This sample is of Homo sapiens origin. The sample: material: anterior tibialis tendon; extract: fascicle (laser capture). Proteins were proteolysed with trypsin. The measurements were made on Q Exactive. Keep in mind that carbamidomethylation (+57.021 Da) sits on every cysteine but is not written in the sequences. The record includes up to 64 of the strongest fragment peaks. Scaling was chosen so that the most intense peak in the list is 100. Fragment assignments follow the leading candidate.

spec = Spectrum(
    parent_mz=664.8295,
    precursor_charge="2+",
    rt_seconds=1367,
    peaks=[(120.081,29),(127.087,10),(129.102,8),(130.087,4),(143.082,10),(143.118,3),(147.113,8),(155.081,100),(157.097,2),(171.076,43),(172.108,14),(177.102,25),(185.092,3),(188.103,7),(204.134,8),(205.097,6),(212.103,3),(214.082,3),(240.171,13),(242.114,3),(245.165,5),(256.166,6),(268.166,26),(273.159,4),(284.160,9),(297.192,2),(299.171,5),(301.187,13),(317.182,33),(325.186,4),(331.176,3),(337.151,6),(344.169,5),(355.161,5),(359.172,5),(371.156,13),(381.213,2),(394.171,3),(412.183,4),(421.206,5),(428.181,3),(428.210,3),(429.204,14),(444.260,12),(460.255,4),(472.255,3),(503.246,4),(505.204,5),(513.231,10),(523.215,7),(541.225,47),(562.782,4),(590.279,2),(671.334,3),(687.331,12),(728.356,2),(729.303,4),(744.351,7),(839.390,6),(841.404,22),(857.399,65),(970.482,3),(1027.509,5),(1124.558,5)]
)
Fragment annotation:
120.08 → imm F
129.10 → y1-H2O
130.09 → y1-NH3
147.11 → y1
177.10 → a2
204.13 → y2
205.10 → b2
242.11 → internal GPS
268.17 → internal PGL
284.16 → internal GLP[Oxidation]
299.17 → y3-H2O
317.18 → y3
331.18 → a4
344.17 → y7++
355.16 → internal P[Oxidation]GPS
359.17 → b4
371.16 → internal PSGE
381.21 → internal PGLP[Oxidation]
412.18 → internal P[Oxidation]GPSG
428.21 → y4-H2O
429.20 → y9++
444.26 → a5
472.26 → b5
503.25 → y5
541.23 → internal P[Oxidation]GPSGE
562.78 → y12++
590.28 → y6
687.33 → y7
744.35 → y8
839.39 → y9-H2O
857.40 → y9
970.48 → y10
1027.51 → y11
1124.56 → y12
Proposed sequence: GFPGLP[Oxidation]GPSGEP[Oxidation]GK 35% / GFPGIP[Oxidation]GPSGEP[Oxidation]GK 35%
Precursor neutral mass: 1327.644 Da